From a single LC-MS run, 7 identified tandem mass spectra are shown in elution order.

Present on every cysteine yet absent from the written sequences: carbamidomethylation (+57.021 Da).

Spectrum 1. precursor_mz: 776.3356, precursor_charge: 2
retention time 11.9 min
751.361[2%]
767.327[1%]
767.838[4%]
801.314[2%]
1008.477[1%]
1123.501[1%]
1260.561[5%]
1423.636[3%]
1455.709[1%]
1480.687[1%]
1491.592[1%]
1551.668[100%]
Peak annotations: 751.361 -> y(6) | 1008.477 -> y(8) +QE | 1123.501 -> y(9) +D | 1260.561 -> y(10) +H | 1423.636 -> y(11) +Y | 801.314 -> b(7) | 767.327 -> precursor-H2O 2+ | 767.838 -> precursor-NH3 2+
Call: AGYHDQEGYENLR
Confidence in the match: 90%
Chemical formula: C66H94N20O24
Theoretical neutral mass: 1550.6750 Da
Error: -11.8 ppm
Matched intensity: 15%
Bond coverage: 5 of 12
Order taken from the database: A1-G2, Q6-E7, G8-R13

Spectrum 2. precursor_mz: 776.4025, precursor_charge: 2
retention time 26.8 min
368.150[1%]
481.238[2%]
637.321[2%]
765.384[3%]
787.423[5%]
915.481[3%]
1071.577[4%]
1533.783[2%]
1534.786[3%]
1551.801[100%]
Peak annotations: 787.423 -> y(7) | 915.481 -> y(8) +Q | 1071.577 -> y(10) +GV | 368.150 -> b(3) +(+42.01)-TSH | 481.238 -> b(4) +L | 637.321 -> b(6) +GV | 765.384 -> b(7) +Q | 1551.801 -> precursor
Call: (+42.01)-TSHLGVQPSLDTVR
Confidence in the match: 90%
Chemical formula: C66H110N20O23
Theoretical neutral mass: 1550.8053 Da
Error: -9.5 ppm
Matched intensity: 96%
Bond coverage: 4 of 13
Order taken from the database: T1-H3, G5-V6, P8-R14

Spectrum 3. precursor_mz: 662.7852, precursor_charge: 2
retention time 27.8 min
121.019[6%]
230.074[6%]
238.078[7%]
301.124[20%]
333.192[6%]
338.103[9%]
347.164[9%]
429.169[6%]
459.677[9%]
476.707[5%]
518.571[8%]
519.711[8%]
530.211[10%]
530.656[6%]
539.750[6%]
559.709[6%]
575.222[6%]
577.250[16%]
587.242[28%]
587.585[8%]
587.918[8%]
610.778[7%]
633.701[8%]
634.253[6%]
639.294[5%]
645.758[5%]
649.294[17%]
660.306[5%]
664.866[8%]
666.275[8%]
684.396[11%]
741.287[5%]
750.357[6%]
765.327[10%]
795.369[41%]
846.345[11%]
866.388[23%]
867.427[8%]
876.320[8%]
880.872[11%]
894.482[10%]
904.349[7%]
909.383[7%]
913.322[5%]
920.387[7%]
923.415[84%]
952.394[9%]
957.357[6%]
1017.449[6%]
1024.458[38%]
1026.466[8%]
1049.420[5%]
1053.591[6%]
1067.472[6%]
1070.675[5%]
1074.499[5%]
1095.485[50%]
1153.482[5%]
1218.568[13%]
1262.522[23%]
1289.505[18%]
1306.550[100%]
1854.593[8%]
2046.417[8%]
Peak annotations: 333.192 -> y(2) +WK | 577.250 -> y(4) +DE | 795.369 -> y(6) +FA | 866.388 -> y(7) +A | 923.415 -> y(8) +G | 1024.458 -> y(9) +T | 1095.485 -> y(10) +A | 230.074 -> b(2) +DN | 530.211 -> b(6) | 539.750 -> y(10)-NH3 2+ | 347.164 -> int GAFA
Call: DNATGAFADEWK
Confidence in the match: 99%
Chemical formula: C58H81N15O21
Theoretical neutral mass: 1323.5731 Da
Error: -13.0 ppm
Matched intensity: 35%
Bond coverage: 7 of 11
Order taken from the database: D1-N2, F7-A8, D9-E10, W11-K12

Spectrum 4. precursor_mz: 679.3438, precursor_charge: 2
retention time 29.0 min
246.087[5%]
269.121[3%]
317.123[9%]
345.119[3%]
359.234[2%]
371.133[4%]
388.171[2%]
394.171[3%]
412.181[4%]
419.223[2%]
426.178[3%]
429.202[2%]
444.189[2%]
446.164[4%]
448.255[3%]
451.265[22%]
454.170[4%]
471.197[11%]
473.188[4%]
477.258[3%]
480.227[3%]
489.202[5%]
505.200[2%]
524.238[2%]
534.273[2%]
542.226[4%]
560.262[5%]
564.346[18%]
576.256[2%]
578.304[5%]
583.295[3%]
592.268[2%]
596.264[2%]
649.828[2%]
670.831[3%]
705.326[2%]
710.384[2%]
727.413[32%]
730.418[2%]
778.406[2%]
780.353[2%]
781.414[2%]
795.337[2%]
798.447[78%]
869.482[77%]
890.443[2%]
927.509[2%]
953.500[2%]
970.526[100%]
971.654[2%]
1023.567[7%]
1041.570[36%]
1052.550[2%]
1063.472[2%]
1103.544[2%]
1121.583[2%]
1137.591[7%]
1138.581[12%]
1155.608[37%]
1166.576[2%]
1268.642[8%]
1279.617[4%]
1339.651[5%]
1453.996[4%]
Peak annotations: 451.265 -> y(3) +YIR | 564.346 -> y(4) +I | 727.413 -> y(5) +Y | 798.447 -> y(6) +A | 869.482 -> y(7) +A | 970.526 -> y(8) +T | 1041.570 -> y(9) +A | 1155.608 -> y(10) +N | 578.304 -> y(10) 2+ | 317.123 -> b(3) +AMN | 388.171 -> b(4) +A | 489.202 -> b(5) +T | 710.384 -> y(5)-NH3 | 781.414 -> y(6)-NH3 | 953.500 -> y(8)-NH3 | 477.258 -> y(8)-NH3 2+ | 1023.567 -> y(9)-H2O | 1137.591 -> y(10)-H2O | 1138.581 -> y(10)-NH3 | 1268.642 -> y(11)-H2O | 371.133 -> b(4)-NH3 | 471.197 -> b(5)-H2O | 542.226 -> b(6)-H2O | 670.831 -> precursor-NH3 2+ | 246.087 -> int MN | 419.223 -> int AAYI
Call: AMNATAAYIYIR
Confidence in the match: 99%
Chemical formula: C61H96N16O17S
Theoretical neutral mass: 1356.6860 Da
Error: -9.5 ppm
Matched intensity: 83%
Bond coverage: 8 of 11
Order taken from the database: A1-M2, Y10-R12

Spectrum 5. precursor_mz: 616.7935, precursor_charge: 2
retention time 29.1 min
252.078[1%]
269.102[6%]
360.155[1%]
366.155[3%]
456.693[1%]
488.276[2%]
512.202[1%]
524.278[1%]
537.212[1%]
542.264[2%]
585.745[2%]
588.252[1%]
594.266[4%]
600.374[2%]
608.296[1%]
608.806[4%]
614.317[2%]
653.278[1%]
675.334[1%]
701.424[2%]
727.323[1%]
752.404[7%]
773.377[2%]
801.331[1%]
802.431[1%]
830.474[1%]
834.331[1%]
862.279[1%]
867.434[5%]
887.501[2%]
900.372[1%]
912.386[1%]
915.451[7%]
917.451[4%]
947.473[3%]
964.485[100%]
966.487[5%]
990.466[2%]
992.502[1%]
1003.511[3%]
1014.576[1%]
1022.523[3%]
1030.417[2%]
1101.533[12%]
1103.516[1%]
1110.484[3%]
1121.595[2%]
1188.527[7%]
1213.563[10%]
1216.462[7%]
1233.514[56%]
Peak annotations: 752.404 -> y(6) | 867.434 -> y(7) +D | 964.485 -> y(8) +P | 1101.533 -> y(9) +H | 269.102 -> b(2) +MH | 366.155 -> b(3) +P | 727.323 -> b(6) +DFV | 947.473 -> y(8)-NH3 | 542.264 -> y(9)-H2O 2+ | 608.296 -> precursor-NH3 2+
Call: MHPDFVSMLR
Confidence in the match: 99%
Chemical formula: C54H85N15O14S2
Theoretical neutral mass: 1231.5842 Da
Error: -9.5 ppm
Matched intensity: 48%
Bond coverage: 5 of 9
Order taken from the database: F5-V6, S7-R10

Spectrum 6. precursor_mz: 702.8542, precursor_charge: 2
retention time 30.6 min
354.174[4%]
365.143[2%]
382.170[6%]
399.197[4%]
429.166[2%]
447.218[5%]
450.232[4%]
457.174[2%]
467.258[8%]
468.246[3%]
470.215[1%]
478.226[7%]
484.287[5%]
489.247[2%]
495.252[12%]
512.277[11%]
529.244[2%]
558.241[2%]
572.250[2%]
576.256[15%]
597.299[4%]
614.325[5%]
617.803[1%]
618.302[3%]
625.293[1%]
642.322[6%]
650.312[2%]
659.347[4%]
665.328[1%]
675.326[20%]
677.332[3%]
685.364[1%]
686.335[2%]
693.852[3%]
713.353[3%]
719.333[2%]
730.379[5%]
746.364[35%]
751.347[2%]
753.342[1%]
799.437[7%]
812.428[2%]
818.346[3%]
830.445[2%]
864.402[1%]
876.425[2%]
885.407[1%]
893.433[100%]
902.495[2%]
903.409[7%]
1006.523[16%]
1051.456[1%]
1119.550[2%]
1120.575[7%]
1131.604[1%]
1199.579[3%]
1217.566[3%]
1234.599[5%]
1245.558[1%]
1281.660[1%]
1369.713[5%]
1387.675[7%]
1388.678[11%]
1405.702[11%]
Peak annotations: 447.218 -> y(4) | 576.256 -> y(5) +E | 675.326 -> y(6) +V | 746.364 -> y(7) +A | 893.433 -> y(8) +F | 1006.523 -> y(9) +I | 1234.599 -> y(11) +NN | 617.803 -> y(11) 2+ | 399.197 -> b(4) | 512.277 -> b(5) +I | 659.347 -> b(6) +F | 730.379 -> b(7) +A | 558.241 -> y(5)-H2O | 1217.566 -> y(11)-NH3 | 382.170 -> b(4)-NH3 | 495.252 -> b(5)-NH3 | 642.322 -> b(6)-NH3 | 713.353 -> b(7)-NH3 | 812.428 -> b(8)-NH3 | 484.287 -> a(5) | 693.852 -> precursor-H2O 2+
Call: GLNNIFAVENDAK
Confidence in the match: 99%
Chemical formula: C61H97N17O21
Theoretical neutral mass: 1403.7045 Da
Error: -7.6 ppm
Matched intensity: 65%
Bond coverage: 7 of 12
Order taken from the database: G1-L2, N10-K13

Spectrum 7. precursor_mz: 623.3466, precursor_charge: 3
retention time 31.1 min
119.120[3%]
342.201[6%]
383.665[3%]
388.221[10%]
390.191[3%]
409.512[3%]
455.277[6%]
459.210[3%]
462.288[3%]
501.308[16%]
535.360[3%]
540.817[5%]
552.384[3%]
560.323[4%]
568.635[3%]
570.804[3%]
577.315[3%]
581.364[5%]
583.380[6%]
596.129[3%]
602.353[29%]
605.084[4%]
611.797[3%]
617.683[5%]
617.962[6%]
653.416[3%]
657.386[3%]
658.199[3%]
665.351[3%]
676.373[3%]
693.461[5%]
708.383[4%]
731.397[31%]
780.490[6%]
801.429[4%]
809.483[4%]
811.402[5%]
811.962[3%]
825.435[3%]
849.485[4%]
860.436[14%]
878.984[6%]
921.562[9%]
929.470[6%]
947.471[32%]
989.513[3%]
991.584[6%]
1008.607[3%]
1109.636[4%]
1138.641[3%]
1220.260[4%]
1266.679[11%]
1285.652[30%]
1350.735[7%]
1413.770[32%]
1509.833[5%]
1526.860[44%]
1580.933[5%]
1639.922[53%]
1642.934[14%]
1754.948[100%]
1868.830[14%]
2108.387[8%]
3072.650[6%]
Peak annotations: 388.221 -> y(3) +VNR | 501.308 -> y(4) +I | 602.353 -> y(5) +T | 731.397 -> y(6) +E | 860.436 -> y(7) +E | 947.471 -> y(8) +S | 1285.652 -> y(11) +PQL | 1413.770 -> y(12) +K | 1526.860 -> y(13) +L | 1639.922 -> y(14) +L | 1754.948 -> y(15) +D | 342.201 -> b(3) +IDL | 455.277 -> b(4) +L | 583.380 -> b(5) +K | 921.562 -> b(8) +PQL | 1008.607 -> b(9) +S | 1266.679 -> b(11) +EE | 929.470 -> y(8)-H2O | 1509.833 -> y(13)-NH3 | 811.962 -> y(14)-NH3 2+ | 991.584 -> b(9)-NH3 | 560.323 -> b(10)-H2O 2+ | 1350.735 -> b(12)-NH3 | 617.683 -> precursor-NH3 3+
Call: IDLLKPQLSEETIVNR
Confidence in the match: 99%
Chemical formula: C82H142N22O27
Theoretical neutral mass: 1867.0415 Da
Error: -12.6 ppm
Matched intensity: 73%
Bond coverage: 11 of 15
Order taken from the database: P6-L8, V14-R16

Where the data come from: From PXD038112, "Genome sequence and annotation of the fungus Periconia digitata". Biological source: Periconia digitata. Conditions of this sample: strain: Y3 (CNCM I-4278); material: mycelium. Digest: trypsin. The instrument used was timsTOF Pro.